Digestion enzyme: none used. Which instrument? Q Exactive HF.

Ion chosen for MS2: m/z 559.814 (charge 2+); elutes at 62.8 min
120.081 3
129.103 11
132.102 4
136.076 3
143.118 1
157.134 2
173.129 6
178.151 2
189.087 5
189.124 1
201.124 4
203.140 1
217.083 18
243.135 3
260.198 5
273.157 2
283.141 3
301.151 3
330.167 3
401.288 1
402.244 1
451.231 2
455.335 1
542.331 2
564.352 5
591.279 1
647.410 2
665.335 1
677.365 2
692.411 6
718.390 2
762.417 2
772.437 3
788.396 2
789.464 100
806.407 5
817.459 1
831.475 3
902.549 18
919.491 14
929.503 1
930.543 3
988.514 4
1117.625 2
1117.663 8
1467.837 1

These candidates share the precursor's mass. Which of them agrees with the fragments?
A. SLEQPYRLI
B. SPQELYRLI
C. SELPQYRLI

Final answer: C, SELPQYRLI.

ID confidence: very high
Explained peaks: 132.102 y1, 401.288 y3, 564.352 y4, 692.411 y5, 789.464 y6, 902.549 y7, 217.083 b2, 330.167 b3, 772.437 y6-17, 189.087 a2, 243.135 int. EL, 136.076 imm Y